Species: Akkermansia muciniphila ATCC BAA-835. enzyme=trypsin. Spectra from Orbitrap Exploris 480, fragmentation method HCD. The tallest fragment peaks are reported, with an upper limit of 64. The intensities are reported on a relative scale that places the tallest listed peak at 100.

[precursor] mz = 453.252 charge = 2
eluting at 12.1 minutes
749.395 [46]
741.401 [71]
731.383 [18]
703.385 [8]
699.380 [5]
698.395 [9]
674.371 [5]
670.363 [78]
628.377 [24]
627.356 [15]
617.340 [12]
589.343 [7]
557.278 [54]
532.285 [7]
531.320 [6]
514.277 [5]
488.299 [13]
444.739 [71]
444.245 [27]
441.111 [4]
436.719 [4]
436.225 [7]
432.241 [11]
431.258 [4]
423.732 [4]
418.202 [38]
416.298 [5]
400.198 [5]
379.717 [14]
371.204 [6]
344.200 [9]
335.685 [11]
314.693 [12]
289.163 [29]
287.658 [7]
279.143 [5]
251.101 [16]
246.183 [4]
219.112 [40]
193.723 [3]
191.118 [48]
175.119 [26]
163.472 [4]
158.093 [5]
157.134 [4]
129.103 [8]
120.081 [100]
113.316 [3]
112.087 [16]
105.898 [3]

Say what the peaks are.
175.12 [y1 +R], 289.16 [y3 +GG], 418.20 [y4 +E], 287.66 [y5(2+) +R], 344.20 [y6(2+) +I], 379.72 [y7(2+) +A], 219.11 [b2 +FA], 488.30 [b4 +IR], 617.34 [b5 +E], 674.37 [b6 +G], 731.38 [b7 +G], 158.09 [y1-NH3], 400.20 [y4-H2O], 557.28 [y5-NH3], 279.14 [y5-NH3(2+)], 670.36 [y6-NH3], 335.69 [y6-NH3(2+)], 741.40 [y7-NH3], 371.20 [y7-NH3(2+)], 191.12 [a2], 589.34 [a5], 703.39 [a7], 444.25 [precursor-H2O(2+)], 444.74 [precursor-NH3(2+)], 112.09 [imm. R-NH3], 120.08 [imm. F]

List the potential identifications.
FAIREGGR
Conf.: 99%

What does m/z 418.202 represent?
m/z 418.202 represents y4, namely the last 4 residues (EGGR), charge 1+.

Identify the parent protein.
Elongation factor Tu (tuf, B2UQY9), residues 375 to 382.